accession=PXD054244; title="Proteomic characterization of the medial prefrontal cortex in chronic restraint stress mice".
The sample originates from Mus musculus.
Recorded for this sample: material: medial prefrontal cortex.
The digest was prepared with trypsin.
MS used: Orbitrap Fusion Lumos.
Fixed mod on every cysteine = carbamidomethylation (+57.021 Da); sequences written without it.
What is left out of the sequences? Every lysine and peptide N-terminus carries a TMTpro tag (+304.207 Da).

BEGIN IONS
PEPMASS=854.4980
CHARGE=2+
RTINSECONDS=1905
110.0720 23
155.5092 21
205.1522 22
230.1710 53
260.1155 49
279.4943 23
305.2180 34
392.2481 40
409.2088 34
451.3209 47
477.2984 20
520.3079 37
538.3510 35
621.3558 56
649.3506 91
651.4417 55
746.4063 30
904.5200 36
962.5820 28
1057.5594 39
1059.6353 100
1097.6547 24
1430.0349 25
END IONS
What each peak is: 451.32 y(1), 538.35 y(2), 651.44 y(3), 962.58 y(6), 1059.64 y(7), 392.25 b(1), 520.31 b(2), 649.35 b(3), 746.41 b(4), 1057.56 b(7), 621.36 a(3), 409.21 internal-PPVD, 305.22 tag ion
Hits:
  SQEPPVDLSK, probability 99%
PTMs: only the fixed ones
Molecular formula: C63[13C]14H128N14[15N]4O24
Precursor mass error: +6.7 ppm
Explained intensity: 68%
Bond coverage: 7 of 9
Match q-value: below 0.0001
Protein's organism: Mus musculus